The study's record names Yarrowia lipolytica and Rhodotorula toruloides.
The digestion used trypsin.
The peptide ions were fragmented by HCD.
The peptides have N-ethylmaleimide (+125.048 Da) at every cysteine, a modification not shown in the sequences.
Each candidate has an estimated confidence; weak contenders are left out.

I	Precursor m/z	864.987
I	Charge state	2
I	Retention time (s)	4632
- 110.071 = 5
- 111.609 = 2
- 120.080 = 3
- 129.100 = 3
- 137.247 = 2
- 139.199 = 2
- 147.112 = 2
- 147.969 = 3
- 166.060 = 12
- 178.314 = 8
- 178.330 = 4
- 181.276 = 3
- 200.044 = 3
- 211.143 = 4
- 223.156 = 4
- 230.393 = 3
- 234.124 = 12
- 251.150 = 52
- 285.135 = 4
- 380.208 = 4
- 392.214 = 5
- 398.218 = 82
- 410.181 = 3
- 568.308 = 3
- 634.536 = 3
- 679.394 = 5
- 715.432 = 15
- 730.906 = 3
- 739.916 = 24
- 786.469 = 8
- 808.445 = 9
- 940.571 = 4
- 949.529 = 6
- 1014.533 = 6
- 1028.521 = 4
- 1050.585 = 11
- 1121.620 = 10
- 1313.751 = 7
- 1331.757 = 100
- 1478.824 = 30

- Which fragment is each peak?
  1331.757 [y13+], 398.218 [b3+], 251.150 [b2+], 1478.824 [y14+], 739.916 [y14++], 715.432 [y7+], 1050.585 [y10+], 1121.620 [y11+], 808.445 [y15++], 786.469 [y8+], 1313.751 [y13-H2O+], 949.529 [y9+], 1014.533 [b9+], 392.214 [y4+], 110.071 [imm(H)], 679.394 [b6+], 223.156 [a2+], 380.208 [b3-H2O+], 211.143 [internal PL], 285.135 [internal HF], 730.906 [y14-H2O++], 120.080 [imm(F)], 129.100 [y1-H2O+], 147.112 [y1+]

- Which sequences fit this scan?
  IHFPLATYAPIISASK, 0.99